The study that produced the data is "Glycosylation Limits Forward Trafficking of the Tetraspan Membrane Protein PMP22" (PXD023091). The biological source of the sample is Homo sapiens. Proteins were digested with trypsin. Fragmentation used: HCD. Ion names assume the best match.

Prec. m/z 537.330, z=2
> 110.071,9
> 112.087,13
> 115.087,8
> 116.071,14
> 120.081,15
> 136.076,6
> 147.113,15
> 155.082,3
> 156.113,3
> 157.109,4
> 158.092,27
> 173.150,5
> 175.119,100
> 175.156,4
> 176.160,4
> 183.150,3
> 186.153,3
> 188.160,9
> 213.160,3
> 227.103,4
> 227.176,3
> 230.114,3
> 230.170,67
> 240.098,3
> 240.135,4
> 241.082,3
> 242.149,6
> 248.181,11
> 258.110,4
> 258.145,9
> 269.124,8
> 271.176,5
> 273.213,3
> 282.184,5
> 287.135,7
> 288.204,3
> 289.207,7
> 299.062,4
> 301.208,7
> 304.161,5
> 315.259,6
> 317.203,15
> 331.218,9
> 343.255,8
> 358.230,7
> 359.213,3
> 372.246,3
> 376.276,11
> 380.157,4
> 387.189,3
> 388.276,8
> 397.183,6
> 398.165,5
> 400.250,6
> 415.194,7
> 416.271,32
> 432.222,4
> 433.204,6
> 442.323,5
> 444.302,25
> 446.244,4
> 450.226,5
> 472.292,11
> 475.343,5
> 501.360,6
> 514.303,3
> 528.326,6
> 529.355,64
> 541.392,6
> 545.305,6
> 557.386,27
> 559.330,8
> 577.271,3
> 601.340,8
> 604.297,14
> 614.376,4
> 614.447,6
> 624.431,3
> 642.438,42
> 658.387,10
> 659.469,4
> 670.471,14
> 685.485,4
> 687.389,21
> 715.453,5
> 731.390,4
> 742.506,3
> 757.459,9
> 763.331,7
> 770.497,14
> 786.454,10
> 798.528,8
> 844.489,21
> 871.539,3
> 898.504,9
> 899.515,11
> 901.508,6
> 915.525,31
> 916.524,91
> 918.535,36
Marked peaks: 112.09 immonium R-NH3; 157.11 y1-H2O; 158.09 y1-NH3; 175.12 y1; 230.17 whole tag; 287.14 y2-NH3; 289.21 a1; 304.16 y2; 317.20 b1; 388.28 a2; 415.19 y3-NH3; 416.27 b2; 432.22 y3; 501.36 a3; 528.33 parent-H2O²⁺; 529.36 b3; 545.31 y4; 614.45 a4; 624.43 b4-H2O; 642.44 b4; 658.39 y5; 742.51 a5; 757.46 y6; 770.50 b5
Assignment: [+229.1629]-SVLLQER
Posterior probability: 95%
Alternatives: none found
Modified residues: a TMT 6/10/11-plex tag on the N-terminus | Explained intensity: 41% | Cleavages seen: 6 of 6 | Order taken from the database: none